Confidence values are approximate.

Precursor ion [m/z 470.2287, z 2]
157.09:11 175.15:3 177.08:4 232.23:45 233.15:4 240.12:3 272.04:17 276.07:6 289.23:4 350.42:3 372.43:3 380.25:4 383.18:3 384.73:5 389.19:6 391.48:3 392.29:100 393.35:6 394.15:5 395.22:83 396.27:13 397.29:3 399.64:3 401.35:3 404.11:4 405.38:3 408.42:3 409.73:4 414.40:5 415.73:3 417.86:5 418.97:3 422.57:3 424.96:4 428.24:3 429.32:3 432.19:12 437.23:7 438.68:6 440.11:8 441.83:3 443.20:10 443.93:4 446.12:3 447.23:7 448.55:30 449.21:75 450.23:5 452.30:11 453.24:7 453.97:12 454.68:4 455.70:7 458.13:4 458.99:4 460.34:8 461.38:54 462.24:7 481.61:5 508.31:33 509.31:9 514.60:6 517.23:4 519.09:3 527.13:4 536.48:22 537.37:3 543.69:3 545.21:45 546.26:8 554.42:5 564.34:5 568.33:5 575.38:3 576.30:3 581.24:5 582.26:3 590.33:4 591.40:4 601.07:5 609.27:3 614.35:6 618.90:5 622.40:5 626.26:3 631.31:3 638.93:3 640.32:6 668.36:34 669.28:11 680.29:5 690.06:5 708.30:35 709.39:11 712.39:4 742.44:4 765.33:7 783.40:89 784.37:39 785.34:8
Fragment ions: 175.15 [y1 +R], 232.23 [y2 +G], 395.22 [y3 +Y], 508.31 [y4 +L], 668.36 [y5 +C[Carbamidomethyl]], 783.40 [y6 +D], 392.29 [y6^2], 157.09 [b2 +GV], 272.04 [b3 +D], 432.19 [b4 +C[Carbamidomethyl]], 545.21 [b5 +L], 708.30 [b6 +Y], 461.38 [prec-H2O^2], 396.27 [y3 M+1], 509.31 [y4 M+1], 546.26 [b5 M+1], 669.28 [y5 M+1], 709.39 [b6 M+1], 784.37 [y6 M+1]
Interpretation: GVDC[Carbamidomethyl]LYGR (firm, 99%)
PTMs: carbamidomethylation on C4 | Molecular formula: C39H62N12O13S | Calculated mass: 938.4280 Da | Explained intensity: 57% | Bond coverage: 6 of 7 | Residues whose order the peaks leave open: G1-V2

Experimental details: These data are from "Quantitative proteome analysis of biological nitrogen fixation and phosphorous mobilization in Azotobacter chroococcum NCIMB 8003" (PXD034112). Sample conditions: organism: Azotobacter chroococcum; strain: NCIMB 8003; material: cells. The proteins were cleaved with trypsin. The measurements used Orbitrap Fusion as the mass spectrometer and CID for fragmentation. Low-resolution MS/MS; allow 0.5 m/z on fragment masses.